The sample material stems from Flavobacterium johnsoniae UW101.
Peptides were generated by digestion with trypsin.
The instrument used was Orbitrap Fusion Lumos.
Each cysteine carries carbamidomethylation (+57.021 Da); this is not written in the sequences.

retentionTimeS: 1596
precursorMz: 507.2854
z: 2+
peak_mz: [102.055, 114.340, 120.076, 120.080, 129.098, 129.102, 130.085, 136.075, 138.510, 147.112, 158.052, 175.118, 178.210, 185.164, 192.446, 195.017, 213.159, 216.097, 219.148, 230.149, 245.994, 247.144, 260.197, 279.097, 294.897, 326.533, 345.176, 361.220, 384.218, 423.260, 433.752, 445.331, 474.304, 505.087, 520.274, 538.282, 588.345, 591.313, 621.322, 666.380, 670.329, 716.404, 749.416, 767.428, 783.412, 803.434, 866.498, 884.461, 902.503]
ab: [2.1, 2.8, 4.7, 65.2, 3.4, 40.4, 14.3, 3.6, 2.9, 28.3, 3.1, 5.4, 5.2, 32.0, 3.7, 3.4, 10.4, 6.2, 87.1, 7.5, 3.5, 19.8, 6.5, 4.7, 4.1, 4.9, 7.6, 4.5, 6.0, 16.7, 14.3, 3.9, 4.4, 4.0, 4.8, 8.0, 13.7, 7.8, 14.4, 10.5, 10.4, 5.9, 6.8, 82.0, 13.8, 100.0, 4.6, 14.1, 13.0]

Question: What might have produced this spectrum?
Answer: FVTKDYLK, near certain, 99%

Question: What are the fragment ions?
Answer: Imm-F at 120.08, y1-H2O at 129.10, y1-NH3 at 130.09, Imm-Y at 136.08, y1 at 147.11, a2 at 219.15, int TK at 230.15, b2 at 247.14, y2 at 260.20, int DY at 279.10, int TKD at 345.18, y6 2+ at 384.22, y3 at 423.26, y7 2+ at 433.75, y4-H2O at 520.27, y4 at 538.28, b5 at 591.31, y5 at 666.38, y6-H2O at 749.42, y6 at 767.43, y7 at 866.50

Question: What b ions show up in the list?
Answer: b2 and b5.

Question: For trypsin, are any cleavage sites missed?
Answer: Missed after K4; count 1.